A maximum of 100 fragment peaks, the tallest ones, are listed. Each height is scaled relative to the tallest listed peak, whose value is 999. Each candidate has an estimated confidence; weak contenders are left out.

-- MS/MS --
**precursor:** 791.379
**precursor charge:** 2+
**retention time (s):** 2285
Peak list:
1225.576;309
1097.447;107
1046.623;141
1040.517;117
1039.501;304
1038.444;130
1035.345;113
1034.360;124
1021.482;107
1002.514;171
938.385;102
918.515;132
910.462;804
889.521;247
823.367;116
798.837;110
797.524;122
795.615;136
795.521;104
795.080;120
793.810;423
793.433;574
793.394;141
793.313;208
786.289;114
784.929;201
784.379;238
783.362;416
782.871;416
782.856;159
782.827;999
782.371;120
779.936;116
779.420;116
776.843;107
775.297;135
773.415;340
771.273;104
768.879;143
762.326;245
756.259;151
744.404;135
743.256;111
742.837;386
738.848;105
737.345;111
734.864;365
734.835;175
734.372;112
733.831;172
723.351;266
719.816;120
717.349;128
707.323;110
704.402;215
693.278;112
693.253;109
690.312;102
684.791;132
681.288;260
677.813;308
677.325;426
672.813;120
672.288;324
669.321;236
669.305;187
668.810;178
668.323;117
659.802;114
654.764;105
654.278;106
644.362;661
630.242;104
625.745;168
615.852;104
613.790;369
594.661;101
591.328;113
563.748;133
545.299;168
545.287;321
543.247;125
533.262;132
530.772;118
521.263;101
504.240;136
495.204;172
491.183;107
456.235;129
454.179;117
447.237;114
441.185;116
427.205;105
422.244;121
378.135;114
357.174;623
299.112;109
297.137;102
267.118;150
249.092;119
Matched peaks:
m/z 357.174: b3+
m/z 543.247: b4+
m/z 545.299: y4+
m/z 644.362: y5+
m/z 654.278: b5-H2O+
m/z 668.323: y10-H2O++
m/z 668.810: y10-NH3++
m/z 672.288: b5+
m/z 677.325: y10++
m/z 782.371: prec-H2O++
m/z 782.856: prec-NH3++
m/z 910.462: y7+
m/z 938.385: b7+
m/z 1021.482: y8-H2O+
m/z 1039.501: y8+
m/z 1225.576: y9+
ID: DLQWEHEVLEQR [very high]
Modifications: none | Theoretical neutral mass: 1580.7583 Da | Matched intensity: 24% | Bond coverage: 6 of 11

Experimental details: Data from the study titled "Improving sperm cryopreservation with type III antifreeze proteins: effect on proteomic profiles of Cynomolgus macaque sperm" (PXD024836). The sample: organism: Macaca fascicularis; material: sperm. Proteins were proteolysed with trypsin. The experiment used timsTOF Pro as its mass spectrometer.